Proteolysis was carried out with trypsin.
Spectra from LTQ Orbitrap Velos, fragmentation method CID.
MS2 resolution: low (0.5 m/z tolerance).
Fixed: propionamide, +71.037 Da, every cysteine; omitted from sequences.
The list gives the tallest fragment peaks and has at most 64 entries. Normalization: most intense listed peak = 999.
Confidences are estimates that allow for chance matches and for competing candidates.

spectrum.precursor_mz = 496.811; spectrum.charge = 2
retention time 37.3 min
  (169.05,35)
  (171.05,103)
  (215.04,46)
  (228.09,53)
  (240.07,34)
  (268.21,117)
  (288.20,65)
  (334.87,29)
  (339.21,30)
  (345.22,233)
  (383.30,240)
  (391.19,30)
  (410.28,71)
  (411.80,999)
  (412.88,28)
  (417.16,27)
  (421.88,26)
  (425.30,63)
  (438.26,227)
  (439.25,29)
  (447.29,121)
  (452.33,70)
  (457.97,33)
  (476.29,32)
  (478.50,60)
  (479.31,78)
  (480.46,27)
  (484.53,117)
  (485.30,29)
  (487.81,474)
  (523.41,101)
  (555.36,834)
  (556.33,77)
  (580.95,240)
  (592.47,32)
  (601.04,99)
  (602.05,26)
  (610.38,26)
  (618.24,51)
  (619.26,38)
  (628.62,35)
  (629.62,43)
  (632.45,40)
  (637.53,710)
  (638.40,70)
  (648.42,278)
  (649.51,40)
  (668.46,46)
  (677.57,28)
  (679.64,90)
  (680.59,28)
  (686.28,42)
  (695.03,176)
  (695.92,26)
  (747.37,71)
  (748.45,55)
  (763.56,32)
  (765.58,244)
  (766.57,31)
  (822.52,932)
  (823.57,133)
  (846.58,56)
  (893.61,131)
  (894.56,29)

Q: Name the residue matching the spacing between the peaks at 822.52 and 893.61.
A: They sit 71.09 apart, and that matches alanine (A) (residue mass 71.04).

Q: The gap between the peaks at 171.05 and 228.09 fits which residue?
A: Gap 57.04: glycine (G), residue mass 57.02.

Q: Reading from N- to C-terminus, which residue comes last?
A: Lysine, K.

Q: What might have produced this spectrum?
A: VAGPIPLPTK
Reliability: firm

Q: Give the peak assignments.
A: {"y8^2": 411.80, "y8": 822.52, "y5": 555.36, "precursor-H2O^2": 487.81, "b7": 648.42, "y7": 765.58, "y7^2": 383.30, "y3": 345.22, "b5": 438.26, "y8+i": 823.57, "y9": 893.61, "y9^2": 447.29, "b2": 171.05, "y5+i": 556.33, "a5": 410.28, "b9": 846.58, "b3": 228.09, "y6": 668.46, "b7+i": 649.51, "y7+i": 766.57, "y9+i": 894.56, "b5+i": 439.25}

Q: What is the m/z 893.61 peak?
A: Identity of m/z 893.61: y9 - the last 9 residues (AGPIPLPTK), charge 1+.

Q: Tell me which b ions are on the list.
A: b2, b3, b5, b7 and b9.